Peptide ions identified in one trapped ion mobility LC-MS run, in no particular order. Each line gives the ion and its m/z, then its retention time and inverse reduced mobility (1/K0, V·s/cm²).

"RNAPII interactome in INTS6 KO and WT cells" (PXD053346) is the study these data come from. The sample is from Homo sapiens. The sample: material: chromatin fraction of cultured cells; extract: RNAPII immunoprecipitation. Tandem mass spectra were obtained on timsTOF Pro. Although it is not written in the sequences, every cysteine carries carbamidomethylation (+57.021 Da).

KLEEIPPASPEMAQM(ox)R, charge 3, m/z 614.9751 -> 1/K0 0.789, RT 18.7 min
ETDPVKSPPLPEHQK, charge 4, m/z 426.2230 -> 1/K0 0.756, RT 12.6 min
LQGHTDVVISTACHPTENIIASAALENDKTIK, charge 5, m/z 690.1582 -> 1/K0 0.959, RT 26.2 min
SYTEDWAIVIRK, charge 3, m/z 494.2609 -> 1/K0 0.787, RT 27.5 min
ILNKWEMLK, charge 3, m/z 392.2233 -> 1/K0 0.724, RT 22.4 min
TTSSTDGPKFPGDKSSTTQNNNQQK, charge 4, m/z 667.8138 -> 1/K0 0.878, RT 9.0 min
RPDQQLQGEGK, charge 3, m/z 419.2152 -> 1/K0 0.687, RT 6.4 min
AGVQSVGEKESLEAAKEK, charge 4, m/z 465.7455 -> 1/K0 0.766, RT 11.6 min
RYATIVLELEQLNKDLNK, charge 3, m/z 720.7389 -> 1/K0 0.933, RT 37.2 min
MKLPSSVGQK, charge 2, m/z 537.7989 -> 1/K0 0.842, RT 13.0 min
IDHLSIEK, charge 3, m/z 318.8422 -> 1/K0 0.684, RT 13.2 min
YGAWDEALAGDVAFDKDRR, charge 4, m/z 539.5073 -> 1/K0 0.805, RT 27.9 min
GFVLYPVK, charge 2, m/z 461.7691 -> 1/K0 0.781, RT 27.7 min
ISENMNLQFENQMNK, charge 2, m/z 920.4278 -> 1/K0 1.068, RT 24.9 min
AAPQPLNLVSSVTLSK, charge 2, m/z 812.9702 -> 1/K0 1.068, RT 33.9 min
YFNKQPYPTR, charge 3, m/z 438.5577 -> 1/K0 0.761, RT 12.3 min
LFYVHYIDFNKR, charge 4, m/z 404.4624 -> 1/K0 0.731, RT 26.9 min
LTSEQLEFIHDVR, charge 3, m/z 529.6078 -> 1/K0 0.801, RT 26.3 min
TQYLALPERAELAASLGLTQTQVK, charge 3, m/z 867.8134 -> 1/K0 1.117, RT 35.7 min
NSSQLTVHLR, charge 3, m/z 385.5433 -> 1/K0 0.715, RT 14.7 min
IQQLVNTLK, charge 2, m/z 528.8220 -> 1/K0 0.848, RT 19.6 min
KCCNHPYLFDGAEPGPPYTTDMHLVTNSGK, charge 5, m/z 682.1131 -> 1/K0 0.954, RT 26.3 min
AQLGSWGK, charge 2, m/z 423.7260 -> 1/K0 0.760, RT 16.1 min
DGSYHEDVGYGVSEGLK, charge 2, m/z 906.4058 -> 1/K0 1.075, RT 19.2 min
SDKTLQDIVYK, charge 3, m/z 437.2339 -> 1/K0 0.747, RT 18.9 min
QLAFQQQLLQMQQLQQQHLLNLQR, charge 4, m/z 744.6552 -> 1/K0 0.907, RT 38.9 min
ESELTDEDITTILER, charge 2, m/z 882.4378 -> 1/K0 1.081, RT 34.5 min
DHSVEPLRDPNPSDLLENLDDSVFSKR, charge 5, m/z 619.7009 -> 1/K0 0.880, RT 37.7 min
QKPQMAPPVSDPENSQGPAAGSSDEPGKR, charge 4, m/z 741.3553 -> 1/K0 0.927, RT 13.7 min
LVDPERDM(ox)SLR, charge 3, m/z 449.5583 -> 1/K0 0.750, RT 13.3 min
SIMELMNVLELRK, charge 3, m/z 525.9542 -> 1/K0 0.770, RT 40.9 min
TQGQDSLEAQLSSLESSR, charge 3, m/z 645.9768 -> 1/K0 0.899, RT 30.7 min
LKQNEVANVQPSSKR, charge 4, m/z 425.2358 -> 1/K0 0.741, RT 8.0 min
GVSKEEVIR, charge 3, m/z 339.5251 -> 1/K0 0.690, RT 8.9 min
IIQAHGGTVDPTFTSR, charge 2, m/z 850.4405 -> 1/K0 1.066, RT 16.8 min
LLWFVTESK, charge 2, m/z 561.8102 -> 1/K0 0.865, RT 35.6 min
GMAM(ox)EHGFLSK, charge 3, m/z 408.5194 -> 1/K0 0.734, RT 14.5 min
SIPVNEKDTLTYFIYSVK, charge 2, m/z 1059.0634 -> 1/K0 1.203, RT 36.9 min
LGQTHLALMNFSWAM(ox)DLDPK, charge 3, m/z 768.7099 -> 1/K0 0.902, RT 39.1 min
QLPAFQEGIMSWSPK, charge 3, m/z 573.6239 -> 1/K0 0.887, RT 36.8 min
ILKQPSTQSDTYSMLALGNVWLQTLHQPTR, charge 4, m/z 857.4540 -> 1/K0 0.993, RT 42.0 min
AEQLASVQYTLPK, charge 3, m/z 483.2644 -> 1/K0 0.793, RT 24.8 min
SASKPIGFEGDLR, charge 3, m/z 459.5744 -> 1/K0 0.779, RT 17.9 min
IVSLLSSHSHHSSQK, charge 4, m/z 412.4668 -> 1/K0 0.699, RT 9.3 min
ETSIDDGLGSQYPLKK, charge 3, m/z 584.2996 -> 1/K0 0.854, RT 20.3 min
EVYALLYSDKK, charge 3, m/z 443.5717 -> 1/K0 0.764, RT 21.7 min
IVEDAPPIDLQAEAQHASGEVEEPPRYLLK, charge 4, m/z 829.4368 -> 1/K0 1.066, RT 30.6 min
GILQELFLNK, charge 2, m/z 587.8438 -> 1/K0 0.888, RT 41.0 min
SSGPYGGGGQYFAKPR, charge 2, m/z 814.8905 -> 1/K0 1.132, RT 15.4 min
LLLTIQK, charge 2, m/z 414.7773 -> 1/K0 0.761, RT 23.6 min
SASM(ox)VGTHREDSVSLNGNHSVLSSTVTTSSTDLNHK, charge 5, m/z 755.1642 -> 1/K0 0.972, RT 17.5 min
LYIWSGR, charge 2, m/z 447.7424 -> 1/K0 0.794, RT 25.2 min
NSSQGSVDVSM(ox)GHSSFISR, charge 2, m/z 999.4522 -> 1/K0 1.098, RT 15.8 min
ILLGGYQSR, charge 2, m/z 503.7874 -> 1/K0 0.822, RT 19.8 min
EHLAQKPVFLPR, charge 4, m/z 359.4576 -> 1/K0 0.732, RT 16.9 min
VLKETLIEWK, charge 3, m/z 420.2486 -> 1/K0 0.766, RT 24.9 min